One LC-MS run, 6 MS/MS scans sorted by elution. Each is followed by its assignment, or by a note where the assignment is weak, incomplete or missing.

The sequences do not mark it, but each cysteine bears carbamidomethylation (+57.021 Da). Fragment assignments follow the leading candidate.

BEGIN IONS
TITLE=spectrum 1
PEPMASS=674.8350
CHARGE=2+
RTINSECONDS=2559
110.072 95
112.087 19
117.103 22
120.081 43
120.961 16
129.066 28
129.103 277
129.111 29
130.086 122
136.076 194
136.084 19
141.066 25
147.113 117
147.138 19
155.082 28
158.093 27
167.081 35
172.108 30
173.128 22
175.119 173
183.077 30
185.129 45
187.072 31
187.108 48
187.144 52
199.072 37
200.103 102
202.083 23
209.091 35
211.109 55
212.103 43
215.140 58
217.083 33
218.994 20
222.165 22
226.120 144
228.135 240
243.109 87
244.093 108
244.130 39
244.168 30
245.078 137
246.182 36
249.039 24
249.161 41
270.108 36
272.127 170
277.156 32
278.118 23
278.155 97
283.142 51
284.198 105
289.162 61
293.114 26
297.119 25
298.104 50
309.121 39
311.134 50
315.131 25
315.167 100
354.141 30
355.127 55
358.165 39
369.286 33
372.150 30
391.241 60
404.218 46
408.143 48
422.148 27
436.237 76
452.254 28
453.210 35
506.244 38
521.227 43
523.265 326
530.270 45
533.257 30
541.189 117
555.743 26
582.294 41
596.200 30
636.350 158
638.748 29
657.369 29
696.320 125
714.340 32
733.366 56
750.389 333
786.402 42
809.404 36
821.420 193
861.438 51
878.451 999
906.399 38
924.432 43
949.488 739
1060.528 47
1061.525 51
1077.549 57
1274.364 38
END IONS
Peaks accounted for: imm(R-NH3) at 112.087 | imm(F) at 120.081 | internal AG at 129.066 | y1-NH3 at 158.093 | internal QA-CO at 172.108 | y1 at 175.119 | internal QA at 200.103 | internal VQ at 228.135 | internal GAN at 243.109 | a3 at 244.130 | b3 at 272.127 | y2 at 289.162 | internal NLS at 315.167 | y3 at 436.237 | b5-H2O at 453.210 | y4-NH3 at 506.244 | y4 at 523.265 | y10-H2O²⁺ at 530.270 | y5 at 636.350 | y6-NH3 at 733.366 | y6 at 750.389 | y7 at 821.420 | y8 at 878.451 | y9 at 949.488 | y10-NH3 at 1060.528 | y10-NH3 isotope at 1061.525 | y10 at 1077.549
Peptide: GDVQAGANLSFNR (prob. 0.99)
Modifications: none; Precursor mass error: +1.7 ppm; Intensity explained: 53%

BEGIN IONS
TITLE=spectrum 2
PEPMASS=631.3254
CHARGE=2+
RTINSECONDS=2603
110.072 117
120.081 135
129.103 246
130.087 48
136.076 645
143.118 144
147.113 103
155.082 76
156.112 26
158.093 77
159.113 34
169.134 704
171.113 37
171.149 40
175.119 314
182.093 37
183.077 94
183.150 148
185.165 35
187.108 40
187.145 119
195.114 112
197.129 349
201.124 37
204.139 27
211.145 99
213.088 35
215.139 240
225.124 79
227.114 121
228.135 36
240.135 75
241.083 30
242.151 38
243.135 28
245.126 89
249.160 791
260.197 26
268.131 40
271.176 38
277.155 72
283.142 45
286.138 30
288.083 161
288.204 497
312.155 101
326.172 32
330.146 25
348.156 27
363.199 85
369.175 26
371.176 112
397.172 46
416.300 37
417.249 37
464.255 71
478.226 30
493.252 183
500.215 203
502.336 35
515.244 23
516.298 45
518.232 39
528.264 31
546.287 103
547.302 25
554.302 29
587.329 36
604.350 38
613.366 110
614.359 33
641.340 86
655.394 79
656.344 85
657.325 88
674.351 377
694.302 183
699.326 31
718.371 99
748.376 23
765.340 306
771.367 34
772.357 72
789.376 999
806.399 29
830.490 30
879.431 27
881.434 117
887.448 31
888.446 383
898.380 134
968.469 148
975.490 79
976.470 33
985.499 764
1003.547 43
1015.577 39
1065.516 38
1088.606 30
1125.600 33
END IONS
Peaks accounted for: imm(Y) at 136.076 | y1-NH3 at 158.093 | internal PV-CO at 169.134 | y1 at 175.119 | internal IP-CO at 183.150 | internal PV at 197.129 | internal IP at 211.145 | internal EL-CO at 215.139 | internal EL-H2O at 225.124 | internal EL at 243.135 | a2 at 249.160 | y2-NH3 at 271.176 | b2 at 277.155 | y2 at 288.204 | internal PVD at 312.155 | y3 at 417.249 | y8²⁺ at 493.252 | y4 at 546.287 | y5-H2O at 656.344 | y5-NH3 at 657.325 | y5 at 674.351 | y6-H2O at 771.367 | y6-NH3 at 772.357 | y6 at 789.376 | y7 at 888.446 | y8-NH3 at 968.469 | y8 at 985.499
Peptide: YIPVDQEELR (prob. 0.99)
Modifications: none; Precursor mass error: +1.0 ppm; Intensity explained: 61%

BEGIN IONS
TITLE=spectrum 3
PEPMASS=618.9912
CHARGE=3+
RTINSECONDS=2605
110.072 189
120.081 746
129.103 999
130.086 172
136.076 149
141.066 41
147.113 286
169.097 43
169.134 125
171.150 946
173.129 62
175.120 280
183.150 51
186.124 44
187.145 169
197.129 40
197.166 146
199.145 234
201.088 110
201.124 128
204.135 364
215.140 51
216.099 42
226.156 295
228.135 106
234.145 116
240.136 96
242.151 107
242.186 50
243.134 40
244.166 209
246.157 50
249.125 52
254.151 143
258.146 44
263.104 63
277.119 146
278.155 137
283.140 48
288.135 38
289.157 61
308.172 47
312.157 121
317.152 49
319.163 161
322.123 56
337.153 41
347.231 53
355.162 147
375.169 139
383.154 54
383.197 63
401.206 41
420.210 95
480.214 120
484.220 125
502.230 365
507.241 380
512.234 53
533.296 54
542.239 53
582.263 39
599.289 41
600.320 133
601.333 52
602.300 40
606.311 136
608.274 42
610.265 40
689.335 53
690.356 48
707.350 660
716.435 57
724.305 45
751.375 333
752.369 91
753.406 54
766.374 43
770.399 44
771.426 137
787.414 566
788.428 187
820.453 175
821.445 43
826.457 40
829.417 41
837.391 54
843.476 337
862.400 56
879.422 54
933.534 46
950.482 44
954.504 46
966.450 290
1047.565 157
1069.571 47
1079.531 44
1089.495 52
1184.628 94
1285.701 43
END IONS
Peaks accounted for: imm(H) at 110.072 | y1-H2O at 129.103 | y1-NH3 at 130.086 | y1 at 147.113 | a2 at 171.150 | y2-H2O at 186.124 | b2 at 199.145 | y2 at 204.135 | internal VGT-H2O at 240.136 | internal VGT at 258.146 | y3 at 319.163 | y4 at 420.210 | y5 at 507.241 | y6 at 606.311 | y7 at 707.350 | y8 at 820.453 | y9 at 933.534 | y10 at 1047.565 | y11 at 1184.628
Peptide: VVGTQN[+0.9840]AHNLITVSTDGK (prob. 0.55); else VVGTQ[+0.9840]NAHNLITVSTDGK (prob. 0.45)
The fragments leave the site open.

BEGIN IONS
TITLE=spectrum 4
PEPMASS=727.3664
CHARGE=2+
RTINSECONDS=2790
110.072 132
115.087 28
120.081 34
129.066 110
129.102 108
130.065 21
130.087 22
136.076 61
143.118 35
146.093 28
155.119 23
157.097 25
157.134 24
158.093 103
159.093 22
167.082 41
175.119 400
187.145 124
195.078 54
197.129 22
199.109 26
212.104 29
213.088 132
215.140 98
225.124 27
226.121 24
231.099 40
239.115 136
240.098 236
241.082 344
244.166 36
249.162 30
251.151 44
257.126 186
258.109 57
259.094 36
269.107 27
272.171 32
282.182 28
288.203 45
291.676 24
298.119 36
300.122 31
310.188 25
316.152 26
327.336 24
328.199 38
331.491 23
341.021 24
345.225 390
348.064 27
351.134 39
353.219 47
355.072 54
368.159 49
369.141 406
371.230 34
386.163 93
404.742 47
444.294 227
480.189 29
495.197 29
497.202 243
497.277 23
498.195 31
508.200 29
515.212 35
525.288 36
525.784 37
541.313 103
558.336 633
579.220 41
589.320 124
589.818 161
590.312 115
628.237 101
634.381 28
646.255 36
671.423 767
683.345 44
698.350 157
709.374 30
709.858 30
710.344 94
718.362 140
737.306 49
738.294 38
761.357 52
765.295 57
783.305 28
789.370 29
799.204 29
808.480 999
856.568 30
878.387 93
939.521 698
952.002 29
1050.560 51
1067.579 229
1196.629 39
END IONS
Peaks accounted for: imm(H) at 110.072 | internal VG-CO at 129.102 | internal VG at 157.097 | y1-NH3 at 158.093 | y1 at 175.119 | a2 at 231.099 | internal EQ-H2O at 240.098 | b2-H2O at 241.082 | internal HL at 251.151 | internal QQ at 257.126 | internal EQ at 258.109 | b2 at 259.094 | internal MH at 269.107 | y2 at 288.203 | y3-NH3 at 328.199 | y3 at 345.225 | b3-H2O at 369.141 | y7²⁺ at 404.742 | y4 at 444.294 | b4-H2O at 497.202 | b4 at 515.212 | y9-NH3²⁺ at 525.784 | y5-NH3 at 541.313 | y5 at 558.336 | b5-H2O at 628.237 | b5 at 646.255 | y6 at 671.423 | p-H2O²⁺ at 718.362 | b6-H2O at 765.295 | b6 at 783.305 | y7 at 808.480 | b7-H2O at 878.387 | y8 at 939.521 | y9-NH3 at 1050.560 | y9 at 1067.579
Peptide: EEQQMHLNVGLR (prob. 0.99)
Modifications: none; Precursor mass error: +2.7 ppm; Intensity explained: 70%

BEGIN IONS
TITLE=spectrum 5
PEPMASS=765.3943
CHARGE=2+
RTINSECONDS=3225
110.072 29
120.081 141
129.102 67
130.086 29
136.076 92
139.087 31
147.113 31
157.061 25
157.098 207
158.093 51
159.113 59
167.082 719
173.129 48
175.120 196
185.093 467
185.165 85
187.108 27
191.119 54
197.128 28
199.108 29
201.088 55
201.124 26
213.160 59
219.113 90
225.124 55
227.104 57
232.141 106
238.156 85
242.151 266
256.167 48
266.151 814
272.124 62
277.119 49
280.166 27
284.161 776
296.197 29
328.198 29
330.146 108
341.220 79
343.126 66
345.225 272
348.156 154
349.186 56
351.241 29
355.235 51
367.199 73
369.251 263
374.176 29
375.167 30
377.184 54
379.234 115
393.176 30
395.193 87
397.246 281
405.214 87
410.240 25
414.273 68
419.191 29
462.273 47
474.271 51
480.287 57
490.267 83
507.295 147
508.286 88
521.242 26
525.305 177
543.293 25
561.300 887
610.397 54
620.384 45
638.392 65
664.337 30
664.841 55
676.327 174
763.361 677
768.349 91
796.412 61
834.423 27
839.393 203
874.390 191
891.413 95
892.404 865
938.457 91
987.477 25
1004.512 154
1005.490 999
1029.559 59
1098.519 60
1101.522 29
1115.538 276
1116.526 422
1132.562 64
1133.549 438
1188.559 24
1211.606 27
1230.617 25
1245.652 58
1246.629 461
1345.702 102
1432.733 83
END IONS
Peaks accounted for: a2 at 157.098 | y1-NH3 at 158.093 | internal SV-CO at 159.113 | b2-H2O at 167.082 | y1 at 175.120 | b2 at 185.093 | internal VL-CO at 185.165 | internal SV at 187.108 | internal VL at 213.160 | y2 at 232.141 | internal LQ at 242.151 | a3 at 256.167 | b3-H2O at 266.151 | b3 at 284.161 | y3-NH3 at 328.198 | internal VLQ at 341.220 | y3 at 345.225 | internal LQL at 355.235 | a4 at 369.251 | b4-H2O at 379.234 | b4 at 397.246 | y4 at 474.271 | b5-H2O at 507.295 | b5 at 525.305 | y5-H2O at 543.293 | y5 at 561.300 | a6 at 610.397 | b6-H2O at 620.384 | b6 at 638.392 | y12-NH3²⁺ at 664.841 | y6 at 676.327 | y7 at 763.361 | y8-H2O at 874.390 | y8 at 892.404 | y9-H2O at 987.477 | y9 at 1005.490 | y10-H2O at 1115.538 | y10-NH3 at 1116.526 | y10 at 1133.549 | y11 at 1246.629 | y12 at 1345.702 | y13 at 1432.733
Peptide: PSVLQLQ[+0.9840]SDSELGR (prob. 0.99)
Modifications: deamidation on Q7; Precursor mass error: +0.5 ppm; Intensity explained: 76%

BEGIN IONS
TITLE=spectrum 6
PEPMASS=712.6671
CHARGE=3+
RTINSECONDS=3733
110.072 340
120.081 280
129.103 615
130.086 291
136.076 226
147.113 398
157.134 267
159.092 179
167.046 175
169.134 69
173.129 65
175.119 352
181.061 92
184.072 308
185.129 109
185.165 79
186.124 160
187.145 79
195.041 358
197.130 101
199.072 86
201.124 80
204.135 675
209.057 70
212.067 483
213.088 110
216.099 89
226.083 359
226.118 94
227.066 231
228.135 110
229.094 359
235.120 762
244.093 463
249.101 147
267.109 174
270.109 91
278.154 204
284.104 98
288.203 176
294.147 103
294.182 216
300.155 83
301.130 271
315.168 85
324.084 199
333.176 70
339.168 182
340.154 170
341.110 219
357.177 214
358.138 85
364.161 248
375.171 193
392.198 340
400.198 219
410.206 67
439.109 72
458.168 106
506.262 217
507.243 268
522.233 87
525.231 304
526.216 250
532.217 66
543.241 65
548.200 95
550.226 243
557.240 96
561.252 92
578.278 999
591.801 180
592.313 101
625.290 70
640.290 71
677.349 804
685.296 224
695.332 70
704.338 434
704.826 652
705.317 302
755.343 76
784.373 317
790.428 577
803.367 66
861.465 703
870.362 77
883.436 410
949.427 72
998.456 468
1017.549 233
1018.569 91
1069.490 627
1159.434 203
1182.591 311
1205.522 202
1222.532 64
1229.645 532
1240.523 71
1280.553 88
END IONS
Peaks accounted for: imm(H) at 110.072 | y1-H2O at 129.103 | y1-NH3 at 130.086 | y1 at 147.113 | imm(W) at 159.092 | b2-NH3 at 212.067 | internal GVA at 228.135 | b2 at 229.094 | internal PDG at 270.109 | y2 at 278.154 | b3-NH3 at 341.110 | b3 at 358.138 | internal PHE at 364.161 | y3-NH3 at 375.171 | y3 at 392.198 | internal VWN at 400.198 | y4-NH3 at 561.252 | y4 at 578.278 | y5 at 677.349 | y6 at 790.428 | y7 at 861.465 | y9 at 1017.549 | b11-NH3 at 1159.434 | y11 at 1229.645
Peptide: NNEDAPHEPDGVALVWNMK (prob. 0.99)
Modifications: none; Precursor mass error: +2.5 ppm; Intensity explained: 36%

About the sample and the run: The sample analysed here came from Homo sapiens. Ions fragmented via HCD.